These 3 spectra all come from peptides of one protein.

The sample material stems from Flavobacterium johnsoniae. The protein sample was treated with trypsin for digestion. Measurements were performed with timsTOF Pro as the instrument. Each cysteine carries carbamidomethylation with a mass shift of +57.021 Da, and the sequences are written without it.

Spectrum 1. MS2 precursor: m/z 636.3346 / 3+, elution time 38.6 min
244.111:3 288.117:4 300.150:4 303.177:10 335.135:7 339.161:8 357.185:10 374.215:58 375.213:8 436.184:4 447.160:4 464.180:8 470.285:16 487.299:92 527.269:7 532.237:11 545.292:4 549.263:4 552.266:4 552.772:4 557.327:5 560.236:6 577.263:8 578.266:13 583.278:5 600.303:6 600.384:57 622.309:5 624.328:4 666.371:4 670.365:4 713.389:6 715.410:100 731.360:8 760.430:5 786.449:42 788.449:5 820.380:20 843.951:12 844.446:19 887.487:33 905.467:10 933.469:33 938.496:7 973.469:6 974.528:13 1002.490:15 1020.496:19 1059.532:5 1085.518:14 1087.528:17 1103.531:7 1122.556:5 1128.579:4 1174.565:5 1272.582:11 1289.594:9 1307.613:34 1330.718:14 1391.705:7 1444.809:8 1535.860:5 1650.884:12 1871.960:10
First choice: GYNELKDLSTADLIAQR
How sure: 0.99
Fragment ions: 303.177: y2 +QR, 374.215: y3 +A, 487.299: y4 +I, 600.384: y5 +L, 715.410: y6 +D, 786.449: y7 +A, 887.487: y8 +T, 974.528: y9 +S, 843.951: y15(2+), 335.135: b3 +GYN, 464.180: b4 +E, 577.263: b5 +L, 820.380: b7 +KD, 933.469: b8 +L, 1020.496: b9 +S, 1307.613: b12 +TAD, 357.185: y3-NH3, 560.236: b5-NH3, 1002.490: b9-H2O, 1103.531: b10-H2O, 552.266: b10-H2O(2+), 1174.565: b11-H2O, 1289.594: b12-H2O, 436.184: a4, 549.263: a5, 905.467: a8, 288.117: int(TAD), 552.772: b10-H2O(2+)+i, 844.446: y15(2+)+i

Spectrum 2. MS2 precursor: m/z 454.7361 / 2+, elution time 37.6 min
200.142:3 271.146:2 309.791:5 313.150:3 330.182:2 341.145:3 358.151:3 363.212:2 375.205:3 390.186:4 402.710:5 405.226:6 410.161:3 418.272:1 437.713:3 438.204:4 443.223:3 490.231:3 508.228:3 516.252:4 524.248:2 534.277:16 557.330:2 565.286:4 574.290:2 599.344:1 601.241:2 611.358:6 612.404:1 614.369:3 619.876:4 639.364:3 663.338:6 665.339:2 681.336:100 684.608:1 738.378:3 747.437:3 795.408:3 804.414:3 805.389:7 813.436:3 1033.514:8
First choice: NIFEMVR
How sure: 0.95
Fragment ions: 405.226: y3 +MVR, 534.277: y4 +E, 681.336: y5 +F, 375.205: b3 +NIF, 516.252: y4-H2O, 663.338: y5-H2O, 200.142: a2

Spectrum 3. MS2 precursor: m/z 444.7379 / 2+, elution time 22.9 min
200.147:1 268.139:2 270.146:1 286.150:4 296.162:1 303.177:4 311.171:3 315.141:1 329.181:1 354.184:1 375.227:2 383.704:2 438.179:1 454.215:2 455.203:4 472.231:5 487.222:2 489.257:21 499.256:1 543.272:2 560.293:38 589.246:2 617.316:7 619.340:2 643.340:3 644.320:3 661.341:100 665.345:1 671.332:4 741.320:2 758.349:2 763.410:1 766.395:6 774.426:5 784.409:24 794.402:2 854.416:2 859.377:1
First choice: NLTAWQR
How sure: 0.99
Fragment ions: 303.177: y2 +QR, 489.257: y3 +W, 560.293: y4 +A, 661.341: y5 +T, 774.426: y6 +L, 329.181: b3 +NLT, 286.150: y2-NH3, 472.231: y3-NH3, 543.272: y4-NH3, 644.320: y5-NH3, 311.171: b3-H2O

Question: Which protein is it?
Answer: Acetyl-coenzyme A carboxylase carboxyl transferase subunit alpha (accA, A5FNY7).

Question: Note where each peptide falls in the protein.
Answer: NLTAWQR (52-58), NIFEMVR (180-186), GYNELKDLSTADLIAQR (289-305).

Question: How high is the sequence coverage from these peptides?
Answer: Out of 317 residues, 31; that is 10%.